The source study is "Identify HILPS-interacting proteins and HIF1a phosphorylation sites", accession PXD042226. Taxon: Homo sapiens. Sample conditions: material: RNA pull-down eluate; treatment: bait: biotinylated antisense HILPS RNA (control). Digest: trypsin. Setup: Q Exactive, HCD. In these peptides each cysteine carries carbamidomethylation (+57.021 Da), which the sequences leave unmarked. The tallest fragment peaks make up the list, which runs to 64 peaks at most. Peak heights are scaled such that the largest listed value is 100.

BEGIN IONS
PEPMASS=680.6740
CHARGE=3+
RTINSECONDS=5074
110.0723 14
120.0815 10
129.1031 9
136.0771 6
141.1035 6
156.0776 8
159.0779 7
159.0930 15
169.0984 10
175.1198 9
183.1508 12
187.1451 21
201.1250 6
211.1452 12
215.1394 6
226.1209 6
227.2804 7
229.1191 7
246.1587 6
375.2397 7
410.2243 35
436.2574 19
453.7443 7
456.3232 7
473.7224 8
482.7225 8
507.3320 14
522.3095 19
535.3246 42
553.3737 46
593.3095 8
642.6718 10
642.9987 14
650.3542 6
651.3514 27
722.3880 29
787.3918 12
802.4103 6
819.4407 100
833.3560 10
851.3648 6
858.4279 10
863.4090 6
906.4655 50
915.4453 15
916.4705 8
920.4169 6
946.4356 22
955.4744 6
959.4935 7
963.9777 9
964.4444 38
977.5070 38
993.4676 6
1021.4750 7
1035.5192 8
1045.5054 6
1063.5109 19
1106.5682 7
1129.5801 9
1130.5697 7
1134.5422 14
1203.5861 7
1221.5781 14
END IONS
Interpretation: IDSQ[Deamidated]RDFTVASPAEFVTR, good, 90%
PTMs: deamidation on Q4
Formula: C89H138N24O31
Monoisotopic mass: 2038.9960 Da
Share of listed intensity explained: 58%
Bond coverage: 12 of 17
Precursor neutral mass: 2039.000 Da
Stretches of unproven order: S3-F7, V16-T17
Matched peaks:
120.0815	immonium F
141.1035	internal-PA-CO
159.0779	internal-AS
169.0984	internal-PA
175.1198	y1
201.1250	a2
229.1191	b2
375.2397	y3
410.2243	y7^2
453.7443	y8^2
473.7224	b8-H2O^2
482.7225	b8^2
522.3095	y4
651.3514	y5
722.3880	y6
802.4103	y7-NH3
819.4407	y7
863.4090	b7
906.4655	y8
946.4356	b8-H2O
959.4935	y9-H2O
963.9777	y17^2
964.4444	b8
977.5070	y9
1035.5192	a9
1045.5054	b9-H2O
1063.5109	b9
1134.5422	b10
1203.5861	b11-H2O
1221.5781	b11